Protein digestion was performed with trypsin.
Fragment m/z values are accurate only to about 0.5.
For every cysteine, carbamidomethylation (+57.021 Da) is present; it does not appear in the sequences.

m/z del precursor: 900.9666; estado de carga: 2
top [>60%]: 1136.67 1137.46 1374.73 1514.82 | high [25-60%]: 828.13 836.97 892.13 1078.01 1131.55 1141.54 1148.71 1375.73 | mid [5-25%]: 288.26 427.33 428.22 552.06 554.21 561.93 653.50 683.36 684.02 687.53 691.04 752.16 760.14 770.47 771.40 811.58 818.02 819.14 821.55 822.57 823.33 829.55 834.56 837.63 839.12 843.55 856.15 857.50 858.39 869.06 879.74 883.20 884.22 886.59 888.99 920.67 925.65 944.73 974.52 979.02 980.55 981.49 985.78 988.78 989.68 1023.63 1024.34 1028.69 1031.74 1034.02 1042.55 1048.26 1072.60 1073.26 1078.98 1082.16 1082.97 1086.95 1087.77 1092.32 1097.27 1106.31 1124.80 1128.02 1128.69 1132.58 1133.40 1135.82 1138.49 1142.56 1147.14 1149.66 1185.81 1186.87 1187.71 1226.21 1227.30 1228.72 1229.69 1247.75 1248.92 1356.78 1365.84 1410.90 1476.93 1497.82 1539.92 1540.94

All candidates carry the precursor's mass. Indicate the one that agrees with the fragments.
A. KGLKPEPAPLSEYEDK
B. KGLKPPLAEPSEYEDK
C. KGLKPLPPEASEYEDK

Result: A, KGLKPEPAPLSEYEDK. The counts of b and y ions that match are 18 for A, 13 for B and 13 for C.

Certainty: secure
Marked peaks:
| m/z | ion |
|---|---|
| 1374.73 | y12 |
| 828.13 | b15^2+ or y15-H2O^2+ |
| 1375.73 | y12 isotope |
| 836.97 | y15^2+ |
| 1148.71 | y10 |
| 892.13 | parent-H2O^2+ |
| 427.33 | b4 |
| 980.55 | y8 |
| 770.47 | y6 |
| 653.50 | b6 |
| 821.55 | b8 |
| 1247.75 | b12 |
| 1149.66 | y10 isotope |
| 1539.92 | b14 |
| 1410.90 | b13 |
| 752.16 | y13^2+ |
| 554.21 | y4 |
| 981.49 | y8 isotope |
| 1031.74 | b10 |
| 1540.94 | b14 isotope |
| 1248.92 | b12 isotope |
| 771.40 | y6 isotope |
| 683.36 | y5 |
| 428.22 | b4 isotope |